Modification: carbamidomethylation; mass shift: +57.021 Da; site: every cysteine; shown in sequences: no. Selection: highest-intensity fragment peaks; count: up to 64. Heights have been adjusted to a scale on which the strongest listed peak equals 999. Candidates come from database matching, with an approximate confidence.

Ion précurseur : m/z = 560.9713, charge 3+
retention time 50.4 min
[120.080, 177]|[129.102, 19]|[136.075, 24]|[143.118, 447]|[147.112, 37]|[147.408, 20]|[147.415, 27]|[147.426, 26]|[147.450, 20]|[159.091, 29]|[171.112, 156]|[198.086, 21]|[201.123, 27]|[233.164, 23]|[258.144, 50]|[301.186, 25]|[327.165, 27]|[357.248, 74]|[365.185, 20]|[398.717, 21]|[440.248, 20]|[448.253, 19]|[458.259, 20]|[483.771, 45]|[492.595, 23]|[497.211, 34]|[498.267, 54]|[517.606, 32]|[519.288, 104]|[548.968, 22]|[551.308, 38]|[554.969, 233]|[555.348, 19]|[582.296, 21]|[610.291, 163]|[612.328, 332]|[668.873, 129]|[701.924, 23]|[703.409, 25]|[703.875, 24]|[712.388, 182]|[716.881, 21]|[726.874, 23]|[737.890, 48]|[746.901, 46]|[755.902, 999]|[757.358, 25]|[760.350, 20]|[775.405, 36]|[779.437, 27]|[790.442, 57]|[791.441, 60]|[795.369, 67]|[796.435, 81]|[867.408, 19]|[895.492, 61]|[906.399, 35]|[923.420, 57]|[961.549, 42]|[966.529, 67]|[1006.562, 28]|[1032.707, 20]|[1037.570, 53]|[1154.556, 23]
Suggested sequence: GLSSLWAAVSSHQPIK (99%)
PTMs: none
Formula: C76H121N21O22
Calculated mass: 1679.8995 Da
Mass error: -4.4 ppm
Explained intensity: 70%
Bond coverage: 10 of 15
Measured neutral mass: 1679.892 Da
What each peak is: {"y1-H2O": 129.102, "a2": 143.118, "y1": 147.112, "immonium W": 159.091, "b2": 171.112, "internal LS": 201.123, "b3": 258.144, "b4-H2O": 327.165, "y3": 357.248, "y7^2": 398.717, "b5-H2O": 440.248, "y8^2": 448.253, "b5": 458.259, "y9^2": 483.771, "y10^2": 519.288, "parent-H2O^3": 554.969, "y11^2": 612.328, "y12^2": 668.873, "y13-NH3^2": 703.875, "y13^2": 712.388, "y14-H2O^2": 746.901, "y14^2": 755.902, "y7": 796.435, "y8": 895.492, "y9": 966.529, "y10": 1037.570}

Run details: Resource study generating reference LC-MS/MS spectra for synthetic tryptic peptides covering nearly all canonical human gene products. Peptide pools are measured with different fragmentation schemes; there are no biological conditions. The fragmentation method was HCD. No biological sample was used; the peptides were synthesised.